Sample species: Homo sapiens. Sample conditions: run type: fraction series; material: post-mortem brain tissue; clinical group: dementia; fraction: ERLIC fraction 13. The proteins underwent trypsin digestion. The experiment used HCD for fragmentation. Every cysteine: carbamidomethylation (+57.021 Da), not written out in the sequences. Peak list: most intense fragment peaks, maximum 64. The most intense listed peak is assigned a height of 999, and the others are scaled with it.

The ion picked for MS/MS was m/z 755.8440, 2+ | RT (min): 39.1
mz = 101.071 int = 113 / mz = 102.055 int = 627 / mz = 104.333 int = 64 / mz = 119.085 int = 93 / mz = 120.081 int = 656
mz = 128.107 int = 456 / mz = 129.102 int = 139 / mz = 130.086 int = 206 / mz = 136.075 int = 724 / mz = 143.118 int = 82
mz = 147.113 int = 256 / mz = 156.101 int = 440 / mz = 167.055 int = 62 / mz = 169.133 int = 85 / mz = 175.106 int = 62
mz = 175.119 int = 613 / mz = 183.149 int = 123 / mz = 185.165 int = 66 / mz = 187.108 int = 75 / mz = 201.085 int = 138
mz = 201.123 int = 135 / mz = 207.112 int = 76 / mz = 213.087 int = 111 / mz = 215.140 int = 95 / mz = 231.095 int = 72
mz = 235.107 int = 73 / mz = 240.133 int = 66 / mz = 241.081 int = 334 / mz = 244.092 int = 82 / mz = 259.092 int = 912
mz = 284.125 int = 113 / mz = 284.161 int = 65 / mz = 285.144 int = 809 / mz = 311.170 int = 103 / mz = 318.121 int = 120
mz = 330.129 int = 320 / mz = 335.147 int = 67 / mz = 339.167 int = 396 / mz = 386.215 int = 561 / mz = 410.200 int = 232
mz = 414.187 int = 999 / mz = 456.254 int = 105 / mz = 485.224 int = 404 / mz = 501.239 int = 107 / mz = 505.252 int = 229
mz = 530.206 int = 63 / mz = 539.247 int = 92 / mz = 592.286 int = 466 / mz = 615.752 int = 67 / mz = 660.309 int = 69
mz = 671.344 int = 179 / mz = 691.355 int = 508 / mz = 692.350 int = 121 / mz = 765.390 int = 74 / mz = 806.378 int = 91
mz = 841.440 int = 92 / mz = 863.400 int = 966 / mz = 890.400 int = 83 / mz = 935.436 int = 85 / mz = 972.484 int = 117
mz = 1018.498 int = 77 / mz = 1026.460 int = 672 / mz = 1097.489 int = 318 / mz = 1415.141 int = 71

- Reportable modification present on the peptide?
  Yes - acetylation on the N-terminus.

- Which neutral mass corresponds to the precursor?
  That works out to 1509.673 Da: (m/z − 1.00728) × 2.

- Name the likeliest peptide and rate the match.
  [Acetyl]-IEEAYGDVSGLCR (firm)

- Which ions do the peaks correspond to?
  414.187 b3 | 863.400 y8 | 259.092 int. EE | 285.144 b2 | 136.075 imm(Y) | 1026.460 y9 | 102.055 imm(E) | 175.119 y1 | 691.355 y6 | 592.286 y5 | 128.107 a1 | 156.101 b1 | 485.224 b4 | 241.081 int. EE-H2O | 330.129 int. EEA | 1097.489 y10 | 505.252 y4 | 201.085 int. EA | 318.121 y2-NH3 | 806.378 y7 | 207.112 int. AY-CO | 187.108 int. VS | 235.107 int. AY | 231.095 int. EE-CO | 335.147 y2

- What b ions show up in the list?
  b1, b2, b3 and b4.